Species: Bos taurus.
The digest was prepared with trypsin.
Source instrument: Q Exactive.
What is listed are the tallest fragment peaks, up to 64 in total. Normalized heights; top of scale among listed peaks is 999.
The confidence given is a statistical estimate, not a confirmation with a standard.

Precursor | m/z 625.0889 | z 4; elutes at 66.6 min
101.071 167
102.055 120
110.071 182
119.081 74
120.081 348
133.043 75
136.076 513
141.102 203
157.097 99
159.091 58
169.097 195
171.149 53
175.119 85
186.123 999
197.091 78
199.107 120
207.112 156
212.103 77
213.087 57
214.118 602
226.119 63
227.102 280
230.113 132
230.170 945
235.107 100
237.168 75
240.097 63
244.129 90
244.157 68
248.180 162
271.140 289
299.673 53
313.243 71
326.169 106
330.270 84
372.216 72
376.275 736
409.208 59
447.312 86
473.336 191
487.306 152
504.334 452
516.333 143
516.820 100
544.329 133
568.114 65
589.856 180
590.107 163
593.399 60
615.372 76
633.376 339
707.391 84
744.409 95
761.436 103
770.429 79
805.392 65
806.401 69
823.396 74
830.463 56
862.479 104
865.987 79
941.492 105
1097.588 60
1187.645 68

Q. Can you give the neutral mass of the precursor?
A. Multiplying (m/z − 1.00728) by 4 gives a neutral mass of 2496.326 Da.

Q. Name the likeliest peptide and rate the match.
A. NVGVSFYADK(tmt)PEVTQEQK(tmt)
ID confidence: 0.99
Other possibilities: none

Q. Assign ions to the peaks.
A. 186.123 a2; 230.170 intact tag; 376.275 y1; 214.118 b2; 136.076 imm. Y; 504.334 y2; 120.081 imm. F; 633.376 y3; 271.140 b3; 227.102 internal PE; 101.071 imm. Q; 207.112 internal SF-28; 487.306 y2-17; 544.329 internal ADK(tmt); 230.113 internal TQ; 102.055 imm. E; 199.107 internal PE-28; 326.169 internal PEV; 862.479 y5; 761.436 y4; 235.107 internal SF; 157.097 internal VG; 744.409 y4-17; 244.129 internal GVS; 707.391 internal YADK(tmt); 865.987 y11^2+; 197.091 b2-17; 212.103 internal TQ-18; 615.372 y3-18; 372.216 y4-18^2+; 1187.645 y8; 244.157 y2-17^2+; 226.119 internal GVS-18; 830.463 y10^2+

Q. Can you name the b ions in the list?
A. b2 and b3.

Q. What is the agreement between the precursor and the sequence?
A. The calculated m/z equals 625.0889; accordingly, the error equals 0.0 ppm.

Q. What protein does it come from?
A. Alpha-1-acid glycoprotein (ORM1, Q3SZR3), residues 140 to 157 (other genes whose proteins hold it: 2).